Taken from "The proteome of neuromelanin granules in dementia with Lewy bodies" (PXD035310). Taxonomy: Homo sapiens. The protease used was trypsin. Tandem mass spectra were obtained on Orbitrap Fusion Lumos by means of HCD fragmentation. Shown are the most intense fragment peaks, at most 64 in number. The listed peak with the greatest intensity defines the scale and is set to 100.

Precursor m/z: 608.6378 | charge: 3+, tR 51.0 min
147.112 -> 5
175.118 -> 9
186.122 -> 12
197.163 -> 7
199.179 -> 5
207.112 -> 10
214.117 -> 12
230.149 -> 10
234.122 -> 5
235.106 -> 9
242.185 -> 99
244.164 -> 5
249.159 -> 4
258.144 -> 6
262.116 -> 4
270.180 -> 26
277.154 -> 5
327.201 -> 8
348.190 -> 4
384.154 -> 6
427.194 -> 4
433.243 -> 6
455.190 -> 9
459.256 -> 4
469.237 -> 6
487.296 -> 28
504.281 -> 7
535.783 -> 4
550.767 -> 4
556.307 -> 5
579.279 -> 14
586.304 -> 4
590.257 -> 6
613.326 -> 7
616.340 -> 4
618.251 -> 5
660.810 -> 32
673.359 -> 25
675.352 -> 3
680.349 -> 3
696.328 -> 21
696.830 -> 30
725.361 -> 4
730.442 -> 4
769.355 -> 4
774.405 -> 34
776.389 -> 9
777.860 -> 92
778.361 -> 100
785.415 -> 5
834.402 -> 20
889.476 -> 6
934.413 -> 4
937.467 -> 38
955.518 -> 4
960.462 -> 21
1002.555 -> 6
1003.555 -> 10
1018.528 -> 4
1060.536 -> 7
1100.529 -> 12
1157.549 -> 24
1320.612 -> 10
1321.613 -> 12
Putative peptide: [Carbamidomethyl]-VLYAYGYYTGEPSKR
Probability: 0.80
Runners-up: anything else [0.20]
Peak assignments:
- y1, 175.118
- internal YA-CO, 207.112
- internal YA, 235.106
- a2, 242.185
- internal LY-CO, 249.159
- b2, 270.180
- internal LY, 277.154
- internal LYA, 348.190
- internal YGY, 384.154
- b3, 433.243
- internal YAYG, 455.190
- y8^2, 469.237
- y4, 487.296
- b4, 504.281
- y9^2, 550.767
- y10^2, 579.279
- y5, 616.340
- y11^2, 660.810
- y6, 673.359
- y12^2, 696.328
- y12^2 isotope, 696.830
- y7, 774.405
- y13^2, 777.860
- y13^2 isotope, 778.361
- y14^2, 834.402
- y8, 937.467
- y9, 1100.529
- y10, 1157.549
- y11, 1320.612
- y11 isotope, 1321.613